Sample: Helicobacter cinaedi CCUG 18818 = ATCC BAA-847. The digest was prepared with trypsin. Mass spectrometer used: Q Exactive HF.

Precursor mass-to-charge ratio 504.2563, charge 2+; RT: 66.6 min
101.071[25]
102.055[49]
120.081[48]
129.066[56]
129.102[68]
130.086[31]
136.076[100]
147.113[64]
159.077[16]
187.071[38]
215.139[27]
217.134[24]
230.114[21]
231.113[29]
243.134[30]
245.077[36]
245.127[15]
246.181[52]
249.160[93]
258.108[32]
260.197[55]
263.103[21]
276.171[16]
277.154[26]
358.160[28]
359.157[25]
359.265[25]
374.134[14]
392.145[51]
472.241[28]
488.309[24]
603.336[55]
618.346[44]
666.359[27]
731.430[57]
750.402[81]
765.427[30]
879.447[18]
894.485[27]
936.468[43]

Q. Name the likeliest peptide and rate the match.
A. AGEFDEIVK
Match probability: 0.99

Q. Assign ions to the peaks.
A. {"101.071": "a2", "102.055": "E immonium", "120.081": "F immonium", "129.066": "b2", "129.102": "y1-H2O", "130.086": "y1-NH3", "147.113": "y1", "230.114": "a3", "246.181": "y2", "258.108": "b3", "358.160": "DEI internal", "359.265": "y3", "374.134": "EFD-H2O internal", "392.145": "EFD internal", "488.309": "y4", "603.336": "y5", "750.402": "y6", "879.447": "y7", "936.468": "y8"}

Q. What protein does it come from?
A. Zinc protease (HCBAA847_1215, A0AAI8MNB7), residues 80 to 88; the same sequence is also encoded elsewhere (other genes: 1).